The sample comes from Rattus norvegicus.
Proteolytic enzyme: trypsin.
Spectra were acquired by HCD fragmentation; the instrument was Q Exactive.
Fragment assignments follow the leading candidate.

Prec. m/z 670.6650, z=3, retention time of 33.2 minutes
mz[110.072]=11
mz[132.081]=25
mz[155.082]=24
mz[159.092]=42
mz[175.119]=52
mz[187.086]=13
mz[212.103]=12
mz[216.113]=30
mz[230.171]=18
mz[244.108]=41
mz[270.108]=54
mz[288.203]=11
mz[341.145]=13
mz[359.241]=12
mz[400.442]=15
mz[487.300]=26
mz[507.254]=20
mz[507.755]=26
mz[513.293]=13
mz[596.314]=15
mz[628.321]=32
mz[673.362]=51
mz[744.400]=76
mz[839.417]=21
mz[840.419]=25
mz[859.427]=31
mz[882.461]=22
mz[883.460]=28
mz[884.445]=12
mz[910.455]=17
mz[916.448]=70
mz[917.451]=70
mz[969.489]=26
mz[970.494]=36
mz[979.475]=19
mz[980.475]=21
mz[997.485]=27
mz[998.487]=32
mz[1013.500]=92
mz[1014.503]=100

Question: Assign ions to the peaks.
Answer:
175.12	y1
288.20	y2
359.24	y3
487.30	y4
673.36	y6
744.40	y7
859.43	y8
916.45	y9
1013.50	y10
507.25	y10²⁺
244.11	b2
513.29	b4
628.32	b5
839.42	b7
910.46	b8
997.49	b9
979.48	b9-H2O
216.11	a2
882.46	a8
969.49	a9
155.08	internal PG
212.10	internal PN
270.11	internal PGD
341.15	internal PGDA
159.09	immonium W
917.45	y9 M+1
980.48	b9-H2O M+1
998.49	b9 M+1
1014.50	y10 M+1

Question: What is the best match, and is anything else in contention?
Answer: GWLRDPNASPGDAGEQAIR
Est. probability: 99%

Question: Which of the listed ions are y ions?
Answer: y1, y2, y3, y4, y6, y7, y8, y9 and y10.

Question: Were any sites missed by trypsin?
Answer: The count is 1, after R4.

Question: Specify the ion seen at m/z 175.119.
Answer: Ion: y1. m/z: 175.119. Corresponds to the last residue (R), charge 1+.

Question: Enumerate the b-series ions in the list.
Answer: b2, b4, b5, b7, b8 and b9.